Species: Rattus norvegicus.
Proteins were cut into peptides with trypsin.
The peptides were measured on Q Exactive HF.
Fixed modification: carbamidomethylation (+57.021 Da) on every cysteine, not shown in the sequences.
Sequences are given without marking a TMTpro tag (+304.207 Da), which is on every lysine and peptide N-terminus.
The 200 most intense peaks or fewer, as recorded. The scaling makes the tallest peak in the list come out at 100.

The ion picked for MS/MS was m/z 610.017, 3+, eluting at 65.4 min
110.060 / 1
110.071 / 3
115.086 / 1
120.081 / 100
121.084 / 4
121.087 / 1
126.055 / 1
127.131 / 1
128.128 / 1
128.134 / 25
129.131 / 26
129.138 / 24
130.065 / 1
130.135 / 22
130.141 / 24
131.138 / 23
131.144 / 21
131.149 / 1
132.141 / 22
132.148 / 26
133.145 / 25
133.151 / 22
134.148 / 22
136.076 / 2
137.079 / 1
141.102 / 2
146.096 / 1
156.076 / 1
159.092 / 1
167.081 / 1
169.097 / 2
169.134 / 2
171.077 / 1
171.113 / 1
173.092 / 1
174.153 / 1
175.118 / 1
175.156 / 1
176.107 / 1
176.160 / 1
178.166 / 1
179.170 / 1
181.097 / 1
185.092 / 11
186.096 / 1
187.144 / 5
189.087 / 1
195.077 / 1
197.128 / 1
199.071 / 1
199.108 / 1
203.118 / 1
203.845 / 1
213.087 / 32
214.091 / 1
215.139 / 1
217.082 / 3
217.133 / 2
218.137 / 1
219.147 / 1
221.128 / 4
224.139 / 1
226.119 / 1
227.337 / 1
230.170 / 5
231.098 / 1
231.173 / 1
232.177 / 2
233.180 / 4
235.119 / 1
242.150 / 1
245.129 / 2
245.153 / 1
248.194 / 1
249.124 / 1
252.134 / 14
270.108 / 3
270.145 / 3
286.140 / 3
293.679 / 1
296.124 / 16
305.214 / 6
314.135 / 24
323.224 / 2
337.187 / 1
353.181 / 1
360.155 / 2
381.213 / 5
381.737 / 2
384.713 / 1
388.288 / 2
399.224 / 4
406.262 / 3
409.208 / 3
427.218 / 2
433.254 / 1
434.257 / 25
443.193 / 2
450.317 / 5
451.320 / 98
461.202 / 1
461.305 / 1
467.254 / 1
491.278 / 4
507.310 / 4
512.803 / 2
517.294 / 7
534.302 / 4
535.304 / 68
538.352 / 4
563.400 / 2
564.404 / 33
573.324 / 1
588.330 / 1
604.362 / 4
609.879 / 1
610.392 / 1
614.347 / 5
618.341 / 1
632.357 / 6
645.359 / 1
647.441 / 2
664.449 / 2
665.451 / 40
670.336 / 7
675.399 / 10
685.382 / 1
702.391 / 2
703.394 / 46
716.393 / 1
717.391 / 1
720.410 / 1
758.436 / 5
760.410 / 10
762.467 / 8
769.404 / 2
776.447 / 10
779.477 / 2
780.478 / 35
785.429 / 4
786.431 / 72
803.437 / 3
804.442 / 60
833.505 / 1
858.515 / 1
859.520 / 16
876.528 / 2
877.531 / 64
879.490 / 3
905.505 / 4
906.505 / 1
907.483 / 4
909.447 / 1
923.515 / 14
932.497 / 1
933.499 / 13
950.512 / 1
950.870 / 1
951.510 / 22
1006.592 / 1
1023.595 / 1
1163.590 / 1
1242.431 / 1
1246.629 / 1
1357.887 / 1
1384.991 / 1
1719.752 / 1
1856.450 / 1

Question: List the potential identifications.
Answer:
1. ETPATFPDTIK	0.99

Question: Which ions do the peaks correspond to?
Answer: 120.081 = immonium F | 121.084 = immonium F 13C | 127.131 = reporter | 128.128 = reporter | 128.134 = reporter | 129.131 = reporter | 129.138 = reporter | 130.135 = reporter | 130.141 = reporter | 131.138 = reporter | 131.144 = reporter | 131.149 = reporter | 132.141 = reporter | 132.148 = reporter | 133.145 = reporter | 133.151 = reporter | 134.148 = reporter | 141.102 = internal PA-CO | 169.097 = internal PA | 171.113 = internal TP-CO | 173.092 = internal AT | 181.097 = internal TP-H2O | 185.092 = internal PD-CO | 186.096 = internal PD-CO 13C | 187.144 = internal TI-CO | 189.087 = internal DT-CO | 197.128 = internal TI-H2O | 199.071 = internal DT-H2O | 199.108 = internal TP | 213.087 = internal PD | 214.091 = internal PD 13C | 215.139 = internal TI | 217.082 = internal DT | 217.133 = internal FP-CO | 218.137 = internal FP-CO 13C | 221.128 = internal TF-CO | 245.129 = internal FP | 249.124 = internal TF | 252.134 = internal TPA-H2O | 270.145 = internal TPA | 296.124 = internal PDT-H2O | 305.214 = whole tag | 314.135 = internal PDT | 360.155 = internal FPD | 381.737 = y4-H2O 2+ | 406.262 = a1 | 427.218 = internal PDTI | 434.257 = b1 | 451.320 = y1 | 461.202 = internal TFPD | 507.310 = a2 | 512.803 = y6 2+ | 517.294 = b2-H2O | 535.304 = b2 | 564.404 = y2 | 604.362 = a3 | 614.347 = b3-H2O | 632.357 = b3 | 647.441 = y3-H2O | 665.451 = y3 | 675.399 = a4 | 685.382 = b4-H2O | 703.394 = b4 | 762.467 = y4-H2O | 776.447 = a5 | 780.478 = y4 | 786.431 = b5-H2O | 804.442 = b5 | 859.520 = y5-H2O | 877.531 = y5 | 923.515 = a6 | 933.499 = b6-H2O | 951.510 = b6 | 1006.592 = y6-H2O | 1163.590 = b8 | 1246.629 = b9-H2O

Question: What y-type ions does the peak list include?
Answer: y1, y2, y3, y4, y5 and y6.